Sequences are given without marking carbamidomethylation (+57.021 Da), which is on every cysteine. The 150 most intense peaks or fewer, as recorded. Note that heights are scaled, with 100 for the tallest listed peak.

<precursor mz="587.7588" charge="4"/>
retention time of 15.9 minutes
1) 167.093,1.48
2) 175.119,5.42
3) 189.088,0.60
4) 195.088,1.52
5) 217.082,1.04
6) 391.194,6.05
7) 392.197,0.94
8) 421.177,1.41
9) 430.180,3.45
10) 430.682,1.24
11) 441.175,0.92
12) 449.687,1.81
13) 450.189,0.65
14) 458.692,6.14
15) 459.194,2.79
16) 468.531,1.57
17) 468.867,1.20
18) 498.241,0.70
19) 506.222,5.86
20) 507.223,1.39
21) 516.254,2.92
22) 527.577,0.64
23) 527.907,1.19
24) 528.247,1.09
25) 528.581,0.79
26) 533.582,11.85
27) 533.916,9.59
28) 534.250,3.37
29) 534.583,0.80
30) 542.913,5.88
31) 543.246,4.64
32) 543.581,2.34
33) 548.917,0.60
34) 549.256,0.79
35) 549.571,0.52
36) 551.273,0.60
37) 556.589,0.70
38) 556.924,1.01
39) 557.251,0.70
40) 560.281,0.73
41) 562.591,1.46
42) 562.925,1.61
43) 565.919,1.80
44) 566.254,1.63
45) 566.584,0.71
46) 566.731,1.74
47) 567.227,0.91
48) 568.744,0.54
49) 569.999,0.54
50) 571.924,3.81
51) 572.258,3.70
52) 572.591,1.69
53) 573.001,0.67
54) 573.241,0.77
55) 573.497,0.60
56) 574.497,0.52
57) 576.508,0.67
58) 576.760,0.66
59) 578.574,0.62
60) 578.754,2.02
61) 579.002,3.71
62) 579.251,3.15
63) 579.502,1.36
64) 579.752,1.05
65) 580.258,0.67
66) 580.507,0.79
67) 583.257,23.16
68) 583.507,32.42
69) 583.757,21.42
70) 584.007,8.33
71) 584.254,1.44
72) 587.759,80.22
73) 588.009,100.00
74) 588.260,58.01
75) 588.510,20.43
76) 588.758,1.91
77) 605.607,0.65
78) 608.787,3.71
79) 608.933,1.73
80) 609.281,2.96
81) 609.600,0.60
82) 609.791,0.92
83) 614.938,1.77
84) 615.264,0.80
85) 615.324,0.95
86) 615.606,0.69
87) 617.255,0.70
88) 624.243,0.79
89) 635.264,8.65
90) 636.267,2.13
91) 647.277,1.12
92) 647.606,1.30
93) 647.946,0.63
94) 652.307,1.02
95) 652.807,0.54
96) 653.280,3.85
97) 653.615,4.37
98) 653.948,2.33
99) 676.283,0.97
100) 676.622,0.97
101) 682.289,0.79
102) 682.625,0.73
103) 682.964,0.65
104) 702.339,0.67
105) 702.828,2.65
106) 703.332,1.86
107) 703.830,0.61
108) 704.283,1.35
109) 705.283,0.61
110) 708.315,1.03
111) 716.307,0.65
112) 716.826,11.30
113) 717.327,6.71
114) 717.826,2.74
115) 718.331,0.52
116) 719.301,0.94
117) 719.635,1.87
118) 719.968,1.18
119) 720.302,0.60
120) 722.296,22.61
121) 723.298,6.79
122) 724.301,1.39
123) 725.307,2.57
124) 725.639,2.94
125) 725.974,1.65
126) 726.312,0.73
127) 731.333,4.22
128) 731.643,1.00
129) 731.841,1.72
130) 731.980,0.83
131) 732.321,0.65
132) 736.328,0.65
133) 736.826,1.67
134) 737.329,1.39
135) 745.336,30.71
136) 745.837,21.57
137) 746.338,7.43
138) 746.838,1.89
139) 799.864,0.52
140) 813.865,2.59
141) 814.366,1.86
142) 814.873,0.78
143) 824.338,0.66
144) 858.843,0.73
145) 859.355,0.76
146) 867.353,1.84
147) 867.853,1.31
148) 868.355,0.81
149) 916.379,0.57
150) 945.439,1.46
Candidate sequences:
1. RQGSSVSQDRDSEGHSEDSER (prob. 0.99)
Monoisotopic mass: 2347.0021 Da
Precursor error: +1.7 ppm
Explained intensity: 86%
Bond coverage: 14 of 20
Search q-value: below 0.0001
Source protein: Filaggrin (FLG, P20930)
Explained peaks: 175.12 is y1; 391.19 is y3; 506.22 is y4; 635.26 is y5; 722.30 is y6; 430.18 is y7 2+; 916.38 is y8; 458.69 is y8 2+; 566.73 is y10 2+; 624.24 is y11 2+; 468.53 is y12 3+; 867.35 is y15 2+; 578.57 is y15 3+; 516.25 is b5; 615.32 is b6; 945.44 is b9; 551.27 is b10 2+; 608.79 is b11 2+; 652.31 is b12 2+; 716.83 is b13 2+; 745.34 is b14 2+; 813.87 is b15 2+; 542.91 is b15 3+; 571.92 is b16 3+; 614.94 is b17 3+; 653.28 is b18 3+; 682.29 is b19 3+; 725.31 is b20 3+; 617.26 is y5-H2O; 704.28 is y6-H2O; 421.18 is y7-H2O 2+; 449.69 is y8-H2O 2+; 858.84 is y15-NH3 2+; 498.24 is b5-H2O; 708.32 is b13-NH3 2+; 736.33 is b14-H2O 2+; 736.83 is b14-NH3 2+; 583.26 is precursor-H2O 4+; 583.51 is precursor-NH3 4+; 587.76 is precursor 4+; 167.09 is internal GH-CO; 189.09 is internal SE-CO; 195.09 is internal GH; 217.08 is internal SE; 392.20 is y3 M+1; 430.68 is y7 2+ M+1; 450.19 is y8-H2O 2+ M+1; 459.19 is y8 2+ M+1; 468.87 is y12 3+ M+1; 507.22 is y4 M+1; 543.25 is b15 3+ M+1; 543.58 is b15 3+ M+2; 572.26 is b16 3+ M+1; 572.59 is b16 3+ M+2; 583.76 is precursor-NH3 4+ M+1; 584.01 is precursor-NH3 4+ M+2; 584.25 is precursor-NH3 4+ M+3; 588.01 is precursor 4+ M+1; 588.26 is precursor 4+ M+2; 588.51 is precursor 4+ M+3; 636.27 is y5 M+1; 652.81 is b12 2+ M+1; 653.62 is b18 3+ M+1; 653.95 is b18 3+ M+2; 682.63 is b19 3+ M+1; 682.96 is b19 3+ M+2; 705.28 is y6-H2O M+1; 717.33 is b13 2+ M+1; 717.83 is b13 2+ M+2; 718.33 is b13 2+ M+3; 723.30 is y6 M+1; 724.30 is y6 M+2; 725.64 is b20 3+ M+1; 725.97 is b20 3+ M+2; 726.31 is b20 3+ M+3; 737.33 is b14-NH3 2+ M+1; 745.84 is b14 2+ M+1; 746.34 is b14 2+ M+2; 746.84 is b14 2+ M+3; 814.37 is b15 2+ M+1; 814.87 is b15 2+ M+2; 867.85 is y15 2+ M+1; 868.36 is y15 2+ M+2

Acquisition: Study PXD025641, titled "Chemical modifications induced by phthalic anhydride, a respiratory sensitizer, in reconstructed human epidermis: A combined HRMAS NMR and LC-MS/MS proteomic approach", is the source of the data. The sample was obtained from Homo sapiens. The sample: material: reconstructed human epidermis. Proteins were cut into peptides with trypsin. MS/MS acquired on Q Exactive HF.